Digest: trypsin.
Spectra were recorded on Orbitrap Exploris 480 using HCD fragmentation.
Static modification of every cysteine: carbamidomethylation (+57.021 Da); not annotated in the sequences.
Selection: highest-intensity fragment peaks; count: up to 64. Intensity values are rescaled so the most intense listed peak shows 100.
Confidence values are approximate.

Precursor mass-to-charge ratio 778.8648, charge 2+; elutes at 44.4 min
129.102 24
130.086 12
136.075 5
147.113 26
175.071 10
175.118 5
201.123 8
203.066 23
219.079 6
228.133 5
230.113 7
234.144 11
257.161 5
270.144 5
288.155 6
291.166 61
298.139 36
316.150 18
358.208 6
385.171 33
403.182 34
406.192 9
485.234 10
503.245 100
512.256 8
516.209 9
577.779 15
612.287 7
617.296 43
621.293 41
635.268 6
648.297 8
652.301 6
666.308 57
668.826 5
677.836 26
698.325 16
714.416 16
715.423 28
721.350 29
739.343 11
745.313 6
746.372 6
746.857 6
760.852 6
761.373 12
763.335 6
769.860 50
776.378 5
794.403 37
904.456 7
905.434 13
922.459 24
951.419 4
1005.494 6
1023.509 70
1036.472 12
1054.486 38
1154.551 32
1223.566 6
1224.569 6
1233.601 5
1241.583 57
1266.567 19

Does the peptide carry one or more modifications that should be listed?
Negative.

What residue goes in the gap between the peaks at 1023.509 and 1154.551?
The two peaks differ by 131.042; this matches methionine (M), residue mass 131.040.

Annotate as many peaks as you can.
147.113  y1+
234.144  y2+
291.166  y3+
406.192  y4+
503.245  y5+
666.308  y6+
794.403  y7+
922.459  y8+
1023.509  y9+
512.256  y9++
1154.551  y10+
577.779  y10++
1241.583  y11+
621.293  y11++
677.836  y12++
721.350  y13++
203.066  b2+
316.150  b3+
403.182  b4+
635.268  b6+
1054.486  b9+
1266.567  b11+
129.102  y1-H2O+
130.086  y1-NH3+
485.234  y5-H2O+
648.297  y6-H2O+
904.456  y8-H2O+
905.434  y8-NH3+
1005.494  y9-H2O+
1223.566  y11-H2O+
612.287  y11-H2O++
668.826  y12-H2O++
298.139  b3-H2O+
385.171  b4-H2O+
516.209  b5-H2O+
745.313  b7-H2O+
1036.472  b9-H2O+
175.071  a2+
288.155  a3+
769.860  precursor-H2O++
201.123  int. SL
219.079  int. SM
230.113  int. TQ
257.161  int. QK
358.208  int. TQK
136.075  Y immonium
1224.569  y11-H2O+ 13C

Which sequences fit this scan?
DSLSMTQKYPDGSK [0.99]

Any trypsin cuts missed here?
Number missed: 1, directly after K8.

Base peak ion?
At m/z 503.245 the ion is y5+, which denotes the last 5 residues (PDGSK), charge 1+.